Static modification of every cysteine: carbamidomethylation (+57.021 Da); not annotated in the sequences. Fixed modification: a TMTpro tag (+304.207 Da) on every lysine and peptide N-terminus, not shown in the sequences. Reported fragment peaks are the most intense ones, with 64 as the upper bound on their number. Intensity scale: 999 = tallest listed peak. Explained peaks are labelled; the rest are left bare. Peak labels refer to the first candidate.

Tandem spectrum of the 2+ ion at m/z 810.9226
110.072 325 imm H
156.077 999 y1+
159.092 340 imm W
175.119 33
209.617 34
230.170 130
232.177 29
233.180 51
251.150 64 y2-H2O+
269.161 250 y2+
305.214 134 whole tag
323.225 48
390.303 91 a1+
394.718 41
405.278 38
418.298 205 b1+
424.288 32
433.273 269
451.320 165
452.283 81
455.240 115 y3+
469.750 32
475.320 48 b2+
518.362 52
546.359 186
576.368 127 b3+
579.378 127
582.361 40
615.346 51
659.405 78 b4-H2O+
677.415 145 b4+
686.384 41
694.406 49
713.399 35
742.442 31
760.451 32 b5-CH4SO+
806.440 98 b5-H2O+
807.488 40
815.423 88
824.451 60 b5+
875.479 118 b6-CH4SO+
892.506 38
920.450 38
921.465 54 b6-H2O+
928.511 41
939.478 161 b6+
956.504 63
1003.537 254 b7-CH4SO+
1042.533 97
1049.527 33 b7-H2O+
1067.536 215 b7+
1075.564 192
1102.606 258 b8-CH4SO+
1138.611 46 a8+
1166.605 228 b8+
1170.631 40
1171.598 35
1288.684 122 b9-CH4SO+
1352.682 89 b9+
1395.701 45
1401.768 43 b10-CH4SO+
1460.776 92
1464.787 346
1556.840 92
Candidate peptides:
  IGTTM[Oxidation]DQVWLH - 99%
Formula: C66[13C]7H114N16[15N]2O21S; Calculated mass: 1619.8302 Da; Error: +0.3 ppm; Intensity explained: 62%; Bonds covered: 10 of 10; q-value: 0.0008; From protein: Myomesin-3 (MYOM3, A0A9F2N3M7); Protein positions: 1251-1261; Taxon: Python bivittatus; Neutral mass: 1619.831 Da; Peptide ends: one end was not made by the enzyme; Order taken from the database: none

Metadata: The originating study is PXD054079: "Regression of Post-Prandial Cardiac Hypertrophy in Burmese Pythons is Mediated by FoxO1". Sample organism: Python bivittatus. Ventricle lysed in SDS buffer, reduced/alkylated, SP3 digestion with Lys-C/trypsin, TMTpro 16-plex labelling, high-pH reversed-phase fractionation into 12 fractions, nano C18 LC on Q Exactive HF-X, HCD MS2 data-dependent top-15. Recorded for this sample: material: heart ventricle tissue; mixed: pooled feeding timepoints (TMT multiplex). Digestion was done with trypsin. Run on Q Exactive HF-X. These are deconvoluted peaks, so an ion of higher charge, the precursor included, can appear at its 1+ m/z.